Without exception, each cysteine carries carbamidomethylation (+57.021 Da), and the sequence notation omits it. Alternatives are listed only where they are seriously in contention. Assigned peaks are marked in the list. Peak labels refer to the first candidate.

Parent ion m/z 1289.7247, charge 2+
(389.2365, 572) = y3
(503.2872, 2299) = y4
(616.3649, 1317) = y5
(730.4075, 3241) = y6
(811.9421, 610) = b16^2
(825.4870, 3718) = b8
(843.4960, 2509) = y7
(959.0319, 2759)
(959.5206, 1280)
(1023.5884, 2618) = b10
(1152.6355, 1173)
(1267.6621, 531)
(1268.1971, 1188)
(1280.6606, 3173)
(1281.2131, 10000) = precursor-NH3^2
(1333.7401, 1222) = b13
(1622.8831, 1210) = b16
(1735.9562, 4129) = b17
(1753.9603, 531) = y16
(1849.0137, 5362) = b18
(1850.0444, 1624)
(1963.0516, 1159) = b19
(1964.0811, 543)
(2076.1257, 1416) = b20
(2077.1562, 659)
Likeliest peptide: LTGNAIRVPTPNVSMAILNLNLEK - 90%
Theoretical neutral mass: 2577.4312 Da
Share of listed intensity explained: 76%
Organism: Pseudomonas putida
Precursor neutral mass: 2577.435 Da

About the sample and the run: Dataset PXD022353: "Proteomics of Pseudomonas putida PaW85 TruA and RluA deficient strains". The material is from Pseudomonas putida KT2440. Experimental condition: strain: PaW85 (KT2440 isogenic); material: whole cells; genotype: wild type; medium: M9 glucose + casamino acids; time: mid-log phase. Peptides were generated by digestion with trypsin. Acquisition instrument: LTQ Orbitrap XL.